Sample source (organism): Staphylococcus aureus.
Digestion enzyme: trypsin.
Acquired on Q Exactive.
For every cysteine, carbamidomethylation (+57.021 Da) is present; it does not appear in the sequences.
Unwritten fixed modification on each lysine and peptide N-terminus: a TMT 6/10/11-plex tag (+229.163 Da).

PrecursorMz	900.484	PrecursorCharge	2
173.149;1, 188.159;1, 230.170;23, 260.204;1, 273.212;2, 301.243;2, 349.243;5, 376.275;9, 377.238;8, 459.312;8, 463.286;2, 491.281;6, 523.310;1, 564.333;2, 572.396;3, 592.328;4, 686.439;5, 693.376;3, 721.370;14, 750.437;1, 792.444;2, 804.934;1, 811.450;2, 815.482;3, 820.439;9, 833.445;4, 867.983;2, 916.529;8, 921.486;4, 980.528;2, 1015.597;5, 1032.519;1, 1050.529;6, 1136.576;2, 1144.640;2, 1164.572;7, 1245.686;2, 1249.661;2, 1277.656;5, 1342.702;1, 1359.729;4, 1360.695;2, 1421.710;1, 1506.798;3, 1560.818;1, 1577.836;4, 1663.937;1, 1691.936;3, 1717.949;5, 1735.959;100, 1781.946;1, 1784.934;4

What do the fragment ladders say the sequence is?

The neutral mass calculated from the precursor m/z 900.484 and charge 2+ is 1798.953 Da.

y series, reading in from the C-terminus, initial value water plus a proton (19.018):
y1 376.275: +357.257 = K(+229.16)
y2 523.310: +147.035 = M(+15.99)
y4 750.437: +227.127 = perhaps A + R, or L/I + N, or Q + V (order unknown)
y6 980.528: +230.091 = perhaps E + T, or M + V (order unknown)
Last y ion to whole peptide (MH+): 819.43 = a stretch of undetermined residues

Start at 1.007 (a proton) and follow the b series from the N-terminus:
b1 377.238: +376.231 = F with the terminal +229.16
b2 491.281: +114.043 = N
b3 592.328: +101.047 = T
b4 721.370: +129.042 = E
b5 820.439: +99.069 = V
b6 921.486: +101.047 = T
b7 1050.529: +129.043 = E
b8 1164.572: +114.043 = N
b9 1277.656: +113.084 = L/I
From: last b ion; to: whole peptide (MH+ - H2O); difference: 504.29 = perhaps K(+229.16) + M(+15.99) (order unknown)

Matched peptide: FNTEVTENLM(ox)K. Calculated mass: 1798.954 Da. The masses do not tell L from I, so that choice is not read from the ladders.

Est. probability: 99%
Fragment assignments: 230.170 tag ion | 349.243 a1 | 376.275 y1 | 377.238 b1 | 459.312 y2-CH4SO | 463.286 a2 | 491.281 b2 | 523.310 y2 | 564.333 a3 | 572.396 y3-CH4SO | 592.328 b3 | 686.439 y4-CH4SO | 693.376 a4 | 721.370 b4 | 750.437 y4 | 792.444 a5 | 815.482 y5-CH4SO | 820.439 b5 | 916.529 y6-CH4SO | 921.486 b6 | 980.528 y6 | 1015.597 y7-CH4SO | 1032.519 b7-H2O | 1050.529 b7 | 1136.576 a8 | 1144.640 y8-CH4SO | 1164.572 b8 | 1245.686 y9-CH4SO | 1249.661 a9 | 1277.656 b9 | 1359.729 y10-CH4SO | 1360.695 b10-CH4SO